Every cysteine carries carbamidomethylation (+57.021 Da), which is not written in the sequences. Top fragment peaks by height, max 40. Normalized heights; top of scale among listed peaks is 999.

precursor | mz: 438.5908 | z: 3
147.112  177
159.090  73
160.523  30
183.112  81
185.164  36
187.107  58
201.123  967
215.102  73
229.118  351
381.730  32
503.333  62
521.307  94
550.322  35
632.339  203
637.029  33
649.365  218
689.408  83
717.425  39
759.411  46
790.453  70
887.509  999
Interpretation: VDLVPTWVTRK, firm, 99%
Mods: none; Molecular formula: C61H100N16O16; Precursor error: +0.2 ppm; Bond coverage: 6 of 10; Source protein: Nucleolar GTP-binding protein 2 (ngp-1, Q9XXN4); Protein positions: 272-282; Measured neutral mass: 1312.751 Da
Matched peaks:
m/z 147.112: y1 +K
m/z 503.333: y4 +VTR
m/z 689.408: y5 +W
m/z 790.453: y6 +T
m/z 887.509: y7 +P
m/z 215.102: b2 +VD
m/z 187.107: a2
m/z 183.112: internal-VT-H2O
m/z 201.123: internal-VT
m/z 229.118: internal-DL
m/z 159.090: imm W

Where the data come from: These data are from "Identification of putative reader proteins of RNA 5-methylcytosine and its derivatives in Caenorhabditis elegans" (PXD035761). The sample was prepared from Caenorhabditis elegans. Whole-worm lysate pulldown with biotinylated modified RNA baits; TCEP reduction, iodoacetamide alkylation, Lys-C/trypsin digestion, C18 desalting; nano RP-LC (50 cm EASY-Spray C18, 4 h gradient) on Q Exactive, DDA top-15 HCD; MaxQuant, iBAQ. The peptides come from proteins digested with trypsin. Mass spectrometer used: Q Exactive. Multiply charged fragments may be listed at their singly charged m/z, since the data were charge-deconvoluted.